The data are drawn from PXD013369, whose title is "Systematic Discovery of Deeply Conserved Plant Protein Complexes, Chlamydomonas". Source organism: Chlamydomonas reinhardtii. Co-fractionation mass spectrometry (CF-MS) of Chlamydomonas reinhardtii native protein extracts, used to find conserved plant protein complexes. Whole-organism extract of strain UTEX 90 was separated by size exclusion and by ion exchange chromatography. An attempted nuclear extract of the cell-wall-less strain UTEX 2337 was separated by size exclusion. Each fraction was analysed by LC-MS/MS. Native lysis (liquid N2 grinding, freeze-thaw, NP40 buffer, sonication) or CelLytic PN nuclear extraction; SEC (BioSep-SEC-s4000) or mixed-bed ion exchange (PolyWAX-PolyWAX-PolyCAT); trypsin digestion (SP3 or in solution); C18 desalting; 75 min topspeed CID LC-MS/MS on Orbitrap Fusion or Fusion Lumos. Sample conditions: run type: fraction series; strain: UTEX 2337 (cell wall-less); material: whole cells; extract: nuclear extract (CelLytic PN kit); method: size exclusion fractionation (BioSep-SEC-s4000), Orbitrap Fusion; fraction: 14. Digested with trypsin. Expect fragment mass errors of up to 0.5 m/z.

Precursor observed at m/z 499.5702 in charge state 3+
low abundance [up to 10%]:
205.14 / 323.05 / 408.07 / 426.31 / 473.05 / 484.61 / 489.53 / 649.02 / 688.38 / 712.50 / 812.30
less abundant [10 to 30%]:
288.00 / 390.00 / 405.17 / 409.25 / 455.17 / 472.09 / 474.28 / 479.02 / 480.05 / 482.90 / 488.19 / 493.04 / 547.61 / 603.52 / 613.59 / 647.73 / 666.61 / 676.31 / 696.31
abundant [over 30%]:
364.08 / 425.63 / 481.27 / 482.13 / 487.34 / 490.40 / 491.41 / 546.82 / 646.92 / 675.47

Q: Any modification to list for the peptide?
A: Yep: carbamidomethylation on C8.

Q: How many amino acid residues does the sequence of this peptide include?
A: Residues: 13.

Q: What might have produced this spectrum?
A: FGSILASC(cam)SFDHR
Certainty: high

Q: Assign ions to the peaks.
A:
490.40,y8^2
546.82,y9^2
646.92,y11^2
675.47,y12^2
409.25,y3-H2O
603.52,y10^2
455.17,y7^2
405.17,b4
205.14,b2

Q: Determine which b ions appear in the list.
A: b2 and b4.